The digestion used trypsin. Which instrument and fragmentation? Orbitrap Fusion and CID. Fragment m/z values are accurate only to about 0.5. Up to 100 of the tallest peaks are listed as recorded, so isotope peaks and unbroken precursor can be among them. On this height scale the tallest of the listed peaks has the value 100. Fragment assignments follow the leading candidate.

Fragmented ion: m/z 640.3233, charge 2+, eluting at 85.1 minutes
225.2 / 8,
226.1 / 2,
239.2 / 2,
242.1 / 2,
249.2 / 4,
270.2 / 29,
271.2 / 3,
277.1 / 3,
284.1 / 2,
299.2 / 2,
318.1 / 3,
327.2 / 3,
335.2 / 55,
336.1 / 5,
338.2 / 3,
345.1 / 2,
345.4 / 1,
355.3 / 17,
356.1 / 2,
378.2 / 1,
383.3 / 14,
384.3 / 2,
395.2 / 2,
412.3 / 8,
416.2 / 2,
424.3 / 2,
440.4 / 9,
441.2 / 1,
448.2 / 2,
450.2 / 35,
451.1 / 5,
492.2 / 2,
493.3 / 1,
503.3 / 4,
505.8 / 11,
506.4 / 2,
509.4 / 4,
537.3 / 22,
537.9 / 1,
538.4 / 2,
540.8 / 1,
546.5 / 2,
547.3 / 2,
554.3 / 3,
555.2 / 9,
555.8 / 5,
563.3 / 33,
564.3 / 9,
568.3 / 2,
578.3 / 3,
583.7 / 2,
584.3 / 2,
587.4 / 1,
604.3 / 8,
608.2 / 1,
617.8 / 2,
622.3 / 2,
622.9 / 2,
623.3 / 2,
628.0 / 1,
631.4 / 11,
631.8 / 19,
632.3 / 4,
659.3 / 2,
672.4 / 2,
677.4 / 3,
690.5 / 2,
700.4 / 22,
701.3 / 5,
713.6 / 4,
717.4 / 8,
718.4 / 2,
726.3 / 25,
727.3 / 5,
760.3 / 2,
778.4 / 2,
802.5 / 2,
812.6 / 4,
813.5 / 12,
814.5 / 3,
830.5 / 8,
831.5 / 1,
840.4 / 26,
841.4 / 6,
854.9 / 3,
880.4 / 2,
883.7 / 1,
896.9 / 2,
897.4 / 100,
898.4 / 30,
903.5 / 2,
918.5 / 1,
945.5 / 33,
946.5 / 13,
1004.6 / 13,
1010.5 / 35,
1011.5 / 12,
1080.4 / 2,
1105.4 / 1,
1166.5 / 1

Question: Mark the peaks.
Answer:
270.2	b3
318.1	y2-NH3
335.2	y2
355.3	a4
383.3	b4
384.3	b4+i
440.4	b5
441.2	b5+i
450.2	y3
451.1	y3+i
505.8	y8^2
537.3	b6-NH3
554.3	b6
555.2	y9^2
563.3	y4
564.3	y4+i
631.4	p-H2O^2
700.4	b7-NH3
701.3	b7-NH3+i
717.4	b7
718.4	b7+i
726.3	y5
727.3	y5+i
802.5	a8
812.6	b8-H2O
813.5	b8-NH3
814.5	b8-NH3+i
830.5	b8
831.5	b8+i
840.4	y6
841.4	y6+i
897.4	y7
898.4	y7+i
945.5	b9
946.5	b9+i
1010.5	y8
1011.5	y8+i

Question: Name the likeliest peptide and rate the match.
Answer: LGVLGNYIDC(cam)R - 99%

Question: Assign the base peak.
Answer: The peak at m/z 897.4 comes from y7, that is, the last 7 residues (GNYIDCR), charge 1+.

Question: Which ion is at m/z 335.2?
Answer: For m/z 335.2, the assignment is y2: the last 2 residues (CR), charge 1+.